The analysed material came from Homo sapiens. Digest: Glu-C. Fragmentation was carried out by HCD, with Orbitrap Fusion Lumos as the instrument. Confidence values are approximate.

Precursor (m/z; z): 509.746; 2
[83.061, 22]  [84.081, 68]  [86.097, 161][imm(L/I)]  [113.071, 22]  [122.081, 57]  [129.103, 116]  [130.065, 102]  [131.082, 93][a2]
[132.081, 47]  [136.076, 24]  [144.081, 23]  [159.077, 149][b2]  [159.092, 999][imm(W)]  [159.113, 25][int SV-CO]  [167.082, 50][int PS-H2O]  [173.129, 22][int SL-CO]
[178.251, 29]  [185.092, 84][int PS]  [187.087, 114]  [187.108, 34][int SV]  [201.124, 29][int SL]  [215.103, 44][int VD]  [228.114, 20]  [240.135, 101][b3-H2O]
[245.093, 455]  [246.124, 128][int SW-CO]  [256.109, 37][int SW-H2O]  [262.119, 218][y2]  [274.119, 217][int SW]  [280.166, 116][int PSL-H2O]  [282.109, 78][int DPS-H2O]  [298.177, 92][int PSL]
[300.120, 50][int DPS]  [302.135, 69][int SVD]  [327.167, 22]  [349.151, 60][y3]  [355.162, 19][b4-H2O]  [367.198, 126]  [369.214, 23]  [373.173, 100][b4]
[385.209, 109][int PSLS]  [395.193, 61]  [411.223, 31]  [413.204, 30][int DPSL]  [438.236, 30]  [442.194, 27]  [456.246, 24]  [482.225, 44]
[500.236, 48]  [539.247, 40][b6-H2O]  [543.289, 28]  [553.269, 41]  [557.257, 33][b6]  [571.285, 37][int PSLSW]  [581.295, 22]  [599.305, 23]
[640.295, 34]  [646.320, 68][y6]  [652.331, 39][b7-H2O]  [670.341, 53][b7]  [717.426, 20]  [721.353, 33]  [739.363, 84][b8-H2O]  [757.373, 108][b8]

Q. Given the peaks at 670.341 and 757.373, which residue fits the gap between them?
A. A difference of 87.032 is observed; it matches serine (S), residue mass 87.032.

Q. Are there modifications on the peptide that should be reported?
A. None to report.

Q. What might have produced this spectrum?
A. ASVDPSLSWG
Probability: 99%

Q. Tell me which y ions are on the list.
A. y2, y3 and y6.